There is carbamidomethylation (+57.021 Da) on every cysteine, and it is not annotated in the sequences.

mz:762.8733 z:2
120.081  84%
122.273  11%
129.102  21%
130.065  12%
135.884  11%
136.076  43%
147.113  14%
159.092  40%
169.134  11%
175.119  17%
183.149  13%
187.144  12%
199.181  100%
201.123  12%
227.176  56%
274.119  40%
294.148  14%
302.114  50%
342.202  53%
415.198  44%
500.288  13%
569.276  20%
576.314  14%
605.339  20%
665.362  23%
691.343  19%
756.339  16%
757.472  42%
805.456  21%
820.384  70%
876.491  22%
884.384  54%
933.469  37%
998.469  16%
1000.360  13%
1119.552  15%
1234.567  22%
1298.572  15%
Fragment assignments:
  120.081 F immonium
  129.102 y1-H2O
  147.113 y1
  159.092 W immonium
  199.181 a2
  227.176 b2
  274.119 DW-CO internal
  294.148 y2
  302.114 DW internal
  342.202 b3
  415.198 LDW internal
  569.276 y4
  576.314 y5-CH4SO
  691.343 y6-CH4SO
  820.384 y7-CH4SO
  884.384 y7
  933.469 y8-CH4SO
  1119.552 y9-CH4SO
  1234.567 y10-CH4SO
  1298.572 y10
Top hit: LLDWLEDAFQM[Oxidation]K
Match confidence: very strong, 99%
Alternative assignments: none in contention
Modified residues: oxidation on M11; Formula: C70H105N15O21S; Explained intensity: 70%; Bond coverage: 6 of 11; Residues whose order the peaks leave open: W4-L5, E6-A8, F9-Q10

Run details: Sample details: material: SDS-PAGE gel band of immunoprecipitate; treatment: immunoprecipitation with monoclonal antibody; extract: antibody pull-down, in-gel digest. Digestion was done with trypsin. The peptide ions were fragmented by HCD.